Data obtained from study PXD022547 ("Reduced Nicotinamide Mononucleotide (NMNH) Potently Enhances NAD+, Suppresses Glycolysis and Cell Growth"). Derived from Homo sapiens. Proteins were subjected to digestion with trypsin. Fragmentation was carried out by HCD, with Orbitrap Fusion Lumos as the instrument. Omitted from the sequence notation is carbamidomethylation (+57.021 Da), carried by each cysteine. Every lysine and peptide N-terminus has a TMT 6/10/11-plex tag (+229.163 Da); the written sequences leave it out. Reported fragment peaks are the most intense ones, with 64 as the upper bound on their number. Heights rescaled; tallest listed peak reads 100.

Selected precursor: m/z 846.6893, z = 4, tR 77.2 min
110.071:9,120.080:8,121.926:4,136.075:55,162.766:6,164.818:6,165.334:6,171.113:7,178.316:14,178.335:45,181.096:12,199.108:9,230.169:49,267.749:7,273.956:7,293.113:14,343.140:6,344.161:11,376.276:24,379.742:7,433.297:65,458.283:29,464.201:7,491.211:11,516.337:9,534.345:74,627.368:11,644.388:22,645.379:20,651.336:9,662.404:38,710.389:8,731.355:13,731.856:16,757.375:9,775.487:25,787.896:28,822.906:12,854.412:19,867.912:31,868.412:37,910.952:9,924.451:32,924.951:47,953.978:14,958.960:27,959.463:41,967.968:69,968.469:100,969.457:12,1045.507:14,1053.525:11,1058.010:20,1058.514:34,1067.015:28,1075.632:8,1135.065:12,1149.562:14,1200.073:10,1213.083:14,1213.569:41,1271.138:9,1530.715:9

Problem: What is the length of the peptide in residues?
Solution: A total of 25 residues.

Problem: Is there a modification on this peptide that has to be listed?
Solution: Nope.

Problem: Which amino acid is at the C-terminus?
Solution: K = lysine.

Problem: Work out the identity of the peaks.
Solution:
m/z 376.276: y1 +K
m/z 433.297: y2 +G
m/z 534.345: y3 +T
m/z 662.404: y4 +Q
m/z 775.487: y5 +L
m/z 458.283: b2 +VE
m/z 651.336: b9^2+
m/z 731.355: b10^2+ +C
m/z 787.896: b11^2+ +L
m/z 867.912: b12^2+ +C
m/z 924.451: b13^2+ +L
m/z 967.968: b14^2+ +S
m/z 1067.015: b16^2+ +PT
m/z 1213.083: b18^2+ +YE
m/z 516.337: y3-18
m/z 644.388: y4-18
m/z 645.379: y4-17
m/z 958.960: b14-18^2+
m/z 959.463: b14-17^2+
m/z 1058.010: b16-18^2+
m/z 1058.514: b16-17^2+
m/z 171.113: int. PT-28
m/z 181.096: int. PT-18
m/z 199.108: int. PT
m/z 293.113: int. YE
m/z 491.211: int. PTYE
m/z 136.075: immonium Y
m/z 230.169: tag ion
m/z 731.856: b10^2+ 13C
m/z 868.412: b12^2+ 13C
m/z 924.951: b13^2+ 13C
m/z 968.469: b14^2+ 13C

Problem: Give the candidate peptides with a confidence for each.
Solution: VEPSDRYPQCLCLSPTYELALQTGK - confident, 99%

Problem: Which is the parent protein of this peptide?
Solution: ATP-dependent RNA helicase DDX19A (DDX19A, Q9NUU7), residues 155 to 179.

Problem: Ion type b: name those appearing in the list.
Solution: b2, b9, b10, b11, b12, b13, b14, b16 and b18.

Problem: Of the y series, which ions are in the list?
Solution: y1, y2, y3, y4 and y5.

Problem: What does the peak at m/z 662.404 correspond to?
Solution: m/z 662.404 is identified as y4, representing the last 4 residues (QTGK), charge 1+.